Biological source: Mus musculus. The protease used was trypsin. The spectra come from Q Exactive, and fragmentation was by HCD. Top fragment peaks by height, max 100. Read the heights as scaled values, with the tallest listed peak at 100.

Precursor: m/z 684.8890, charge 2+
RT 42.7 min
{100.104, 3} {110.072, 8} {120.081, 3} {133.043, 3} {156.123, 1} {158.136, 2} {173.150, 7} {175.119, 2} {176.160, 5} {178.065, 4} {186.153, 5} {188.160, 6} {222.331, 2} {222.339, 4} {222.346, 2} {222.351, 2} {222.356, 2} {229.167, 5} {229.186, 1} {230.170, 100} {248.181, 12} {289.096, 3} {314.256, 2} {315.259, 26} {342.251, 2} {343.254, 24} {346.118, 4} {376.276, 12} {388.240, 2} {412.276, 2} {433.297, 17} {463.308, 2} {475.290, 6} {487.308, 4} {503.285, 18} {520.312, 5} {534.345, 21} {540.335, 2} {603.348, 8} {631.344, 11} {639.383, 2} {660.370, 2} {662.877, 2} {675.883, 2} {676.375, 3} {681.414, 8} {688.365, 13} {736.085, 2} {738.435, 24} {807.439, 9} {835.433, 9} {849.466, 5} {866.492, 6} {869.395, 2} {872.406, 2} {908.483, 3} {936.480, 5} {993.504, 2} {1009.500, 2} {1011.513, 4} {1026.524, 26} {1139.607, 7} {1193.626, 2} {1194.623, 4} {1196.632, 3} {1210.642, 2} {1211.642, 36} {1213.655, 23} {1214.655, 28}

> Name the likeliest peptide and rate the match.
{"[TMT6plex]-IC[Carbamidomethyl]QGFTGK[TMT6plex]": "almost certain, 99%"}

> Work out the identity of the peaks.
[(120.081, "F immonium"), (133.043, "C(cam) immonium"), (230.170, "cleaved tag"), (289.096, "internal C[Carbamidomethyl]Q"), (315.259, "a1"), (343.254, "b1"), (346.118, "internal C[Carbamidomethyl]QG"), (376.276, "y1"), (433.297, "y2"), (475.290, "a2"), (503.285, "b2"), (534.345, "y3"), (603.348, "a3"), (631.344, "b3"), (660.370, "a4"), (675.883, "prec-H2O 2+"), (676.375, "prec-NH3 2+"), (681.414, "y4"), (688.365, "b4"), (738.435, "y5"), (807.439, "a5"), (835.433, "b5"), (849.466, "y6-NH3"), (866.492, "y6"), (908.483, "a6"), (936.480, "b6"), (993.504, "b7"), (1009.500, "y7-NH3"), (1026.524, "y7")]